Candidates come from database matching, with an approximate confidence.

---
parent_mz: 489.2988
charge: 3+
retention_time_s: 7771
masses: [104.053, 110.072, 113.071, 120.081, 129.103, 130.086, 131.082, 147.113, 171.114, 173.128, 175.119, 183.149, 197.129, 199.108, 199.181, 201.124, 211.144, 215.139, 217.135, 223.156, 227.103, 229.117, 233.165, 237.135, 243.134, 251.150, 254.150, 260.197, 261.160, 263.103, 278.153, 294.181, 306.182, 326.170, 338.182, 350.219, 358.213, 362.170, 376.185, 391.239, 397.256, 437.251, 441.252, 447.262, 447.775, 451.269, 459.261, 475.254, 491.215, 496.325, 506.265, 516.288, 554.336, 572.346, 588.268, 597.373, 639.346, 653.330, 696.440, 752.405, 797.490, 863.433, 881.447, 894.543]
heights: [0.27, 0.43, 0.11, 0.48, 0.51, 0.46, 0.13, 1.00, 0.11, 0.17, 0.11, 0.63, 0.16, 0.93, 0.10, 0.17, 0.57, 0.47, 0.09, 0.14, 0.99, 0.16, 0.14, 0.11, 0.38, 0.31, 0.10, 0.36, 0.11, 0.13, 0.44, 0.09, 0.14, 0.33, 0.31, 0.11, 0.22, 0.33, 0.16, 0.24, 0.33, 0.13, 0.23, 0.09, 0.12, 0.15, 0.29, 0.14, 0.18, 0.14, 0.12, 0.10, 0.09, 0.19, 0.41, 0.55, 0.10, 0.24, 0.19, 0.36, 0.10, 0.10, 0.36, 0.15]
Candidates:
#1 IPLFTPTVTVHIK: 0.99
Elemental formula: C71H116N16O17
Bond coverage: 9 of 12
Protein: Nucleolar protein 6 (nol-6, Q95XY4)
Position in protein: 624-636
Precursor neutral mass: 1464.875 Da
Stretches of unproven order: I1-P2, L3-T5
Interpreted peaks: 147.113: y1, 260.197: y2, 397.256: y3, 496.325: y4, 597.373: y5, 696.440: y6, 797.490: y7, 894.543: y8, 447.775: y8^2, 211.144: b2, 572.346: b5, 129.103: y1-18, 130.086: y1-17, 554.336: b5-18, 183.149: a2, 338.182: internal TVH, 350.219: internal VHI, 358.213: internal PLF, 437.251: internal VTVH, 451.269: internal TVHI, 459.261: internal PLFT, 110.072: imm. H, 120.081: imm. F

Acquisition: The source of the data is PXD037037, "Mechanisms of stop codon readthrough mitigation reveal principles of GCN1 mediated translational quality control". The study's record names Caenorhabditis elegans and Homo sapiens. The digest was prepared with trypsin. Instrument used: Q Exactive HF. Fragmentation used: HCD.